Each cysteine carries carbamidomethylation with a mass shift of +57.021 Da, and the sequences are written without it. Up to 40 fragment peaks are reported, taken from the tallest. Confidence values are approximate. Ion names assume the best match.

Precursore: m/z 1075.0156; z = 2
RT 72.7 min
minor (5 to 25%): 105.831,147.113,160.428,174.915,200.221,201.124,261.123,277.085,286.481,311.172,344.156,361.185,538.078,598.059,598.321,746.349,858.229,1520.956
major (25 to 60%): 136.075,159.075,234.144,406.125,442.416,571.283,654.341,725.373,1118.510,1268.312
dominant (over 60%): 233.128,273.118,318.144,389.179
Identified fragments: 147.113 is y1 +K; 234.144 is y2 +S; 654.341 is y6; 725.373 is y7 +A; 1118.510 is y10 +MDF; 159.075 is b2 +TG; 273.118 is b3 +N; 344.156 is b4 +A; 318.144 is int PYG; 389.179 is int APYG; 136.075 is immonium Y
First choice: TGNAPYGAVTVMDFAGSYISK
Conf.: good
Molecular formula: C96H145N23O31S; Precursor error: -1.4 ppm; Explained intensity: 49%; Bonds covered: 8 of 20

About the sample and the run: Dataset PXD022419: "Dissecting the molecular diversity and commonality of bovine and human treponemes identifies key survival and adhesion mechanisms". Recorded for this sample: material: cell pellet. Protease: trypsin. Note that the instrument was Q Exactive.